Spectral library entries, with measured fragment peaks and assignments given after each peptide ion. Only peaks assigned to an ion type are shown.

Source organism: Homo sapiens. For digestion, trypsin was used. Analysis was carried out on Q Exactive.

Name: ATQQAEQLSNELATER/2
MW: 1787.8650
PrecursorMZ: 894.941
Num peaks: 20
155.082 1 b2-H2O
175.119 1 y1
257.125 2 internal-QQ
283.140 2 b3-H2O
311.135 2 internal-QAE-H2O
329.147 1 internal-QAE
405.209 4 y3
429.212 2 b4
476.247 7 y4
482.241 1 b5-H2O
500.247 4 b5
589.334 7 y5
718.371 4 y6
799.894 6 y14-H2O 2+
919.449 82 y8
1032.533 66 y9
1160.592 82 y10
1289.636 100 y11
1360.676 98 y12
1470.716 19 y13-H2O
Assignment confidence: 99%

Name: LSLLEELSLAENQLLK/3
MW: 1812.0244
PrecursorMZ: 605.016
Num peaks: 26
147.113 2 y1
173.129 3 a2
201.087 1 internal-AE
201.123 3 b2
227.175 1 internal-LL
259.092 2 internal-EE
260.197 3 y2
296.197 6 b3-H2O
314.207 4 b3
373.281 4 y3
399.299 1 a4
427.294 2 b4
459.209 1 internal-EELS
501.339 3 y4
538.328 4 b5-H2O
598.352 4 y5-NH3
615.383 20 y5
667.366 11 b6-H2O
685.376 13 b6
726.410 10 y6-H2O
744.425 48 y6
780.447 4 b7-H2O
815.462 100 y7
867.483 11 b8-H2O
928.546 28 y8
1015.579 36 y9
Assignment confidence: 99%

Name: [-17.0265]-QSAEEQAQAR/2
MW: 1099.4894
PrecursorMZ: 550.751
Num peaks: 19
175.119 6 y1
201.087 9 internal-AE
241.081 4 internal-EE-H2O
246.156 9 y2
252.097 2 b3-H2O
259.092 5 internal-EE
270.111 2 b3
312.121 2 internal-AEE-H2O
330.131 2 internal-AEE
357.185 2 y3-NH3
374.213 16 y3
399.152 4 b4
445.251 57 y4
556.283 21 y5-NH3
573.311 72 y5
684.347 29 y6-H2O
702.354 100 y6
813.382 31 y7-H2O
831.394 19 y7
Assignment confidence: 99%

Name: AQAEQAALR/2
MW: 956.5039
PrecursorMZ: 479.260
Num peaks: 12
175.119 2 y1
183.077 3 b2-NH3
200.103 4 b2
271.140 1 b3
329.146 1 internal-QAE
359.240 2 y3
430.278 5 y4
434.735 4 y8-H2O 2+
558.336 16 y5
687.379 17 y6
758.415 100 y7
869.449 14 y8-NH3
Assignment confidence: 99%

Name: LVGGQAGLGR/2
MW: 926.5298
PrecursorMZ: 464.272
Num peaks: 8
185.165 5 a2
213.160 1 b2
402.247 3 y4
473.284 5 y5
658.365 6 y7
698.360 5 y8-NH3
715.385 100 y8
814.448 12 y9
Assignment confidence: 99%